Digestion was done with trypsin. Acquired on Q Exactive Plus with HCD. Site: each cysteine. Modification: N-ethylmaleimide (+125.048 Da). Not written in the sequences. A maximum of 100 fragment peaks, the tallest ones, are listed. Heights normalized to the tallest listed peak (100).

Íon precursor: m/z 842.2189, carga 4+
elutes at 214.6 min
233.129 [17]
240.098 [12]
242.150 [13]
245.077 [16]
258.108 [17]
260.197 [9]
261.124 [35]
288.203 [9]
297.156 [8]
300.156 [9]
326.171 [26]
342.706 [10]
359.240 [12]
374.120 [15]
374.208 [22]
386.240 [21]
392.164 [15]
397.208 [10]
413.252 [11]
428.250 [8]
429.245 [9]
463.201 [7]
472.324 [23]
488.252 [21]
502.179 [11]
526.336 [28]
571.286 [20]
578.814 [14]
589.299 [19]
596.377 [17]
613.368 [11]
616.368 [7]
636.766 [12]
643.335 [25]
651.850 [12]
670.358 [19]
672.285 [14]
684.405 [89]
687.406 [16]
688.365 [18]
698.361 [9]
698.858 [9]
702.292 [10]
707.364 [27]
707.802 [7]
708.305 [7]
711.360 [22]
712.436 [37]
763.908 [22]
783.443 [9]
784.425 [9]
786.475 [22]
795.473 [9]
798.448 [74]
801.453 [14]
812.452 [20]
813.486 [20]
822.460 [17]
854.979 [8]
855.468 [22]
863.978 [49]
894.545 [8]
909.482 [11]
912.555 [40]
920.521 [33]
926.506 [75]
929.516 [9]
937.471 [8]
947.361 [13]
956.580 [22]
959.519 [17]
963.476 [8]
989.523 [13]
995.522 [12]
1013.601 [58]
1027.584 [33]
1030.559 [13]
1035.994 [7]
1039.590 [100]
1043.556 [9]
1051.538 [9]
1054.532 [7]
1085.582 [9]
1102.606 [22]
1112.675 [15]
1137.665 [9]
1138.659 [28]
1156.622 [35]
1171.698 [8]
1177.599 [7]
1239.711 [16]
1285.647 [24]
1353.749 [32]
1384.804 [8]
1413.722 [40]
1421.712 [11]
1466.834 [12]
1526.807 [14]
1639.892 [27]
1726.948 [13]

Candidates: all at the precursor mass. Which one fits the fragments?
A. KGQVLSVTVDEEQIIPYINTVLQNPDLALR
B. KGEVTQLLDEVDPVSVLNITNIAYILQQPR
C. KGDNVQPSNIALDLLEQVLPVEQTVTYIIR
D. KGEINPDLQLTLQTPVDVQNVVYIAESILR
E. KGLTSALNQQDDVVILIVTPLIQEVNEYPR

The answer is KGQVLSVTVDEEQIIPYINTVLQNPDLALR, option A. The b and y ions that match come to 30 for A, 2 for B, 1 for C, 3 for D and 0 for E.

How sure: 90%
Peak identities:
| m/z | ion |
|---|---|
| 288.203 | y2 |
| 359.240 | y3 |
| 472.324 | y4 |
| 684.405 | y6 |
| 342.706 | y6++ |
| 798.448 | y7 |
| 926.506 | y8 |
| 1039.590 | y9 |
| 1138.659 | y10 |
| 1239.711 | y11 |
| 1353.749 | y12 |
| 1466.834 | y13 |
| 1726.948 | y15 |
| 863.978 | y15++ |
| 920.521 | y16++ |
| 413.252 | b4 |
| 526.336 | b5 |
| 613.368 | b6 |
| 712.436 | b7 |
| 813.486 | b8 |
| 912.555 | b9 |
| 1027.584 | b10 |
| 1156.622 | b11 |
| 578.814 | b11++ |
| 643.335 | b12++ |
| 1413.722 | b13 |
| 707.364 | b13++ |
| 1526.807 | b14 |
| 763.908 | b14++ |
| 1639.892 | b15 |
| 909.482 | y8-NH3 |
| 854.979 | y15-H2O++ |
| 855.468 | y15-NH3++ |
| 297.156 | b3-NH3 |
| 795.473 | b8-H2O |
| 894.545 | b9-H2O |
| 698.361 | b13-H2O++ |
| 698.858 | b13-NH3++ |
| 233.129 | internal PY-CO |
| 240.098 | internal EQ-H2O |
| 242.150 | internal QI |
| 245.077 | internal DE |
| 258.108 | internal EQ |
| 261.124 | internal PY |
| 300.156 | internal DLA |
| 326.171 | internal PDL |
| 374.120 | internal DEE |
| 374.208 | internal IPY |
| 397.208 | internal PDLA |
| 428.250 | internal QVLS |
| 488.252 | internal PYIN |
| 502.179 | internal DEEQ |
| 589.299 | internal PYINT |
| 688.365 | internal PYINTV |